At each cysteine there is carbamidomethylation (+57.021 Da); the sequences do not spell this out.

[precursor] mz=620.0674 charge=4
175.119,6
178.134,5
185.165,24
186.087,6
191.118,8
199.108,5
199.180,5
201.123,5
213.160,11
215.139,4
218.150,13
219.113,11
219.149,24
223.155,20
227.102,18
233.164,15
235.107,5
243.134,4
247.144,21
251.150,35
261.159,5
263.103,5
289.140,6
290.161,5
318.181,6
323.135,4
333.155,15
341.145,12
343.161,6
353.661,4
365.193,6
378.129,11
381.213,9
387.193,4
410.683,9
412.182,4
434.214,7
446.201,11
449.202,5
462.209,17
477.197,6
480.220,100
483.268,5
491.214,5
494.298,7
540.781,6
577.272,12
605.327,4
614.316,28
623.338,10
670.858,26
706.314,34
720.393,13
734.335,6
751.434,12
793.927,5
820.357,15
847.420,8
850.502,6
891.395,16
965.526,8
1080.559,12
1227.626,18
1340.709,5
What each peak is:
- 480.220: b5
- 251.150: b2
- 706.314: b7
- 614.316: y10++
- 670.858: y11++
- 219.149: int. FV-CO
- 185.165: int. VI-CO
- 247.144: int. FV
- 223.155: a2
- 1227.626: y10
- 227.102: int. PE
- 462.209: b5-H2O
- 891.395: b9
- 233.164: int. IF-CO
- 333.155: int. NAF
- 820.357: b8
- 720.393: y12++
- 218.150: y2
- 341.145: int. PEN
- 1080.559: y9
- 577.272: b6
- 751.434: y6
- 219.113: int. AF
- 213.160: int. VI
- 378.129: int. FDD
- 446.201: b9++
- 623.338: y5
- 381.213: y3
- 410.683: b8++
- 191.118: int. AF-CO
- 965.526: y8
- 494.298: y4
- 540.781: y9++
- 186.087: int. NA
- 850.502: y7
- 365.193: b4
- 477.197: int. FDDV
- 318.181: int. AFV
- 343.161: int. LGGD
- 289.140: b6++
- 793.927: y13++
- 201.123: y2-NH3
- 261.159: int. IF
- 263.103: int. FD
- 1340.709: y11
- 199.108: int. PE-CO
- 491.214: int. IFDD
- 290.161: b3-H2O
- 235.107: int. YA
- 483.268: y8++
- 323.135: int. PEN-H2O
- 215.139: int. EI-CO
- 243.134: int. EI
- 605.327: y5-H2O
- 353.661: b7++
- 412.182: int. PENA
Candidate: HLGGDPENAFVIFDDVKEIYAK
Confidence in the match: high
Modified residues: none | Elemental formula: C114H169N27O35 | Monoisotopic mass: 2476.2274 Da | Precursor error: +5.3 ppm | Share of listed intensity explained: 94% | Neutral mass: 2476.240 Da | Order not shown by the fragments: H1-L2, A21-K22

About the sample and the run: The proteins underwent trypsin digestion. Measured on Q Exactive (HCD).